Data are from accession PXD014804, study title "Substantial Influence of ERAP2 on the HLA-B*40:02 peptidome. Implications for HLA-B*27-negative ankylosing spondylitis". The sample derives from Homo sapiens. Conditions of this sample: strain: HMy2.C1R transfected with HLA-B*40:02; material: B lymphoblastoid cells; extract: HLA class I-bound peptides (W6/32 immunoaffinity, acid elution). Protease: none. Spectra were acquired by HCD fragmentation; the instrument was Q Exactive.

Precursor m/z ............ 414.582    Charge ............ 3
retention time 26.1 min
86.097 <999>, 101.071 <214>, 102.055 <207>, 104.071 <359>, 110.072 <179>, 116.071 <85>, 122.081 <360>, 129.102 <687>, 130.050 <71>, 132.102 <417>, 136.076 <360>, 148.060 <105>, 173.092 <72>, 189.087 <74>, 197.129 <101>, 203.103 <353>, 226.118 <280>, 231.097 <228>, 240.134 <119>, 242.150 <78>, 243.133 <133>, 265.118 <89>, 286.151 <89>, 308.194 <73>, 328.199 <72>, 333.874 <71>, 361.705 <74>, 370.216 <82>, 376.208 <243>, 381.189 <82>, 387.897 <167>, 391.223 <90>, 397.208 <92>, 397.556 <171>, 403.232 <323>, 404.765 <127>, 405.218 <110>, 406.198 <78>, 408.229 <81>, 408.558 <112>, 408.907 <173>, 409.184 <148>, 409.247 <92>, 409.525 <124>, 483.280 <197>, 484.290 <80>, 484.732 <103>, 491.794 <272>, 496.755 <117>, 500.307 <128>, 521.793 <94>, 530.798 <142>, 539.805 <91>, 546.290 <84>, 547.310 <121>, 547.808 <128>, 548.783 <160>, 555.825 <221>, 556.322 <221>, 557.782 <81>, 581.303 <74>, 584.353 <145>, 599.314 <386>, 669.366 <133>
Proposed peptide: KEAKQRLQQL
Probability: 0.60
Alternative assignments: something unlisted 0.40
Neutral mass: 1240.724 Da
Annotation:
m/z 86.10: Imm-L/I
m/z 101.07: Imm-Q
m/z 102.06: Imm-E
m/z 132.10: y1
m/z 240.13: b2-H2O
m/z 242.15: y2-H2O
m/z 243.13: y2-NH3
m/z 328.20: int AKQ
m/z 408.91: p-NH3³⁺
m/z 483.28: b8-NH3²⁺
m/z 484.29: y8-NH3²⁺
m/z 491.79: b8²⁺
m/z 547.31: b9-NH3²⁺
m/z 547.81: b9-NH3²⁺ 13C
m/z 555.83: b9²⁺
m/z 556.32: b9²⁺ 13C